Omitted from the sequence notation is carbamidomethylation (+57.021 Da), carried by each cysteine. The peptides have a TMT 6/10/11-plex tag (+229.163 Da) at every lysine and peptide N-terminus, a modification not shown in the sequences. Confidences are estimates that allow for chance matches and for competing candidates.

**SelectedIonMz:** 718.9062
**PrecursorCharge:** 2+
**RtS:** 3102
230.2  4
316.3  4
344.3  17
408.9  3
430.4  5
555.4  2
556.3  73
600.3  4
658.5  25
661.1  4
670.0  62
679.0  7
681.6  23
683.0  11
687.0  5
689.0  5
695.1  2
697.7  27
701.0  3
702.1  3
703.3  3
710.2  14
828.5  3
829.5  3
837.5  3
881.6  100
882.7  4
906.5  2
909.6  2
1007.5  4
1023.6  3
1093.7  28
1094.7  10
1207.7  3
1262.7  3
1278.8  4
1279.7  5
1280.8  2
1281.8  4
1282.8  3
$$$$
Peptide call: NPDPAISVAPAR, 99%
Modified residues: only the fixed ones | Chemical formula: C60[13C]4H106N17[15N]O19 | Monoisotopic mass: 1435.7986 Da | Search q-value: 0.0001 | From protein: Zinc finger protein 688 (ZNF688, P0C7X2) | Position in protein: 139-150 | Taxon: Homo sapiens | Observed mass: 1435.798 Da | Order not shown by the fragments: P2-D3, P4-I6, S7-V8, P10-A11
Fragment annotation:
| m/z | ion |
|---|---|
| 881.6 | y9 |
| 556.3 | b3 |
| 1093.7 | y11 |
| 344.3 | b1 |
| 710.2 | precursor-H2O^2+ |
| 1094.7 | b9 |
| 882.7 | y9 13C |
| 316.3 | a1 |
| 600.3 | y6 |
| 837.5 | b6 |
| 1262.7 | b11 |
| 1023.6 | b8 |
| 906.5 | b7-H2O |

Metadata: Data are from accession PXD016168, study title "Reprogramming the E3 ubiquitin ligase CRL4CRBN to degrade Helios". The material is from Homo sapiens. Conditions of this sample: run type: fraction series; strain: Jurkat; material: cells; health: T-cell acute lymphoblastic leukemia cell line; time: 4 hours; tmt channels: vehicle (DMSO) x3, ALV1 1 µM, ALV2 1 µM; fraction: 21. The proteins were cleaved with trypsin. Spectra were recorded on Orbitrap Fusion Lumos using CID fragmentation. MS2 resolution: low (0.5 m/z tolerance).